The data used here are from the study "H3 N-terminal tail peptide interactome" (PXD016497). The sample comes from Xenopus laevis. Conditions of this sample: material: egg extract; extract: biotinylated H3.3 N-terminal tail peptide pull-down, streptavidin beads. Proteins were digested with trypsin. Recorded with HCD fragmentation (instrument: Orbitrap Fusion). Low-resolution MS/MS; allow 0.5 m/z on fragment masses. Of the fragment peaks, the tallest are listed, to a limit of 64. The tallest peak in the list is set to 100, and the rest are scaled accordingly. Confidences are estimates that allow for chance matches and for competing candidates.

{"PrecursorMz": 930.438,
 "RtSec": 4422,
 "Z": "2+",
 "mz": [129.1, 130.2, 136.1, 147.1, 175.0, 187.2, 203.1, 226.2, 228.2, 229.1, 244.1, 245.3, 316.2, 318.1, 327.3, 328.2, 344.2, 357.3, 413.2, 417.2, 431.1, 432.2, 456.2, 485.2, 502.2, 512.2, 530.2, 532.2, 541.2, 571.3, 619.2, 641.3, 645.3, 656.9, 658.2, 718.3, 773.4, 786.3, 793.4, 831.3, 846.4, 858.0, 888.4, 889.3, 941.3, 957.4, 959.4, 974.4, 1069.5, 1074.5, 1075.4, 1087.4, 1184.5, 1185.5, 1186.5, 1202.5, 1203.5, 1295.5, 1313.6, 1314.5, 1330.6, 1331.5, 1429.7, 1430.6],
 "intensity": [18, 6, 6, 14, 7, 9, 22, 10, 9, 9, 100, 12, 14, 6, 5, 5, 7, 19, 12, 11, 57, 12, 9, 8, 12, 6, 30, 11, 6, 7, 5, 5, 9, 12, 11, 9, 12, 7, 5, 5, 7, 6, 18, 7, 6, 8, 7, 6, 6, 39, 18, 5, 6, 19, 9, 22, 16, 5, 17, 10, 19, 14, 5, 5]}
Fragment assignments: 244.1 y2+, 431.1 b4+, 1074.5 y9+, 530.2 b5+, 1202.5 y10+, 203.1 b2+, 1330.6 y11+, 357.3 y3+, 1185.5 y10-NH3+, 888.4 y8+, 1075.4 y9+ 13C, 129.1 y1-H2O+, 1313.6 y11-NH3+, 1203.5 y10+ 13C, 316.2 b3+, 1331.5 y11+ 13C, 147.1 y1+, 773.4 y7+, 413.2 b4-H2O+, 502.2 a5+, 656.9 y11-H2O++, 432.2 b4+ 13C, 658.2 b6+, 226.2 y2-H2O+, 1314.5 y11-NH3+ 13C, 1186.5 y10-NH3+ 13C, 456.2 y4+, 786.3 b7+, 889.3 y8+ 13C, 175.0 a2+, 571.3 y5+, 512.2 b5-H2O+, 1069.5 b9-H2O+, 1184.5 y10-H2O+, 1429.7 y12+, 1430.6 y12+ 13C, 641.3 b6-NH3+, 1087.4 b9+
Call: SDLDVQQWDSDDVIPK
Assignment confidence: 99%
Other contenders: none close
Mods: none
Elemental formula: C80H122N20O31
Monoisotopic mass: 1858.8585 Da
Share of listed intensity explained: 77%
Backbone bonds with an ion: 13 of 15
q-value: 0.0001
Precursor neutral mass: 1858.861 Da
Order not shown by the fragments: S1-D2, S10-D11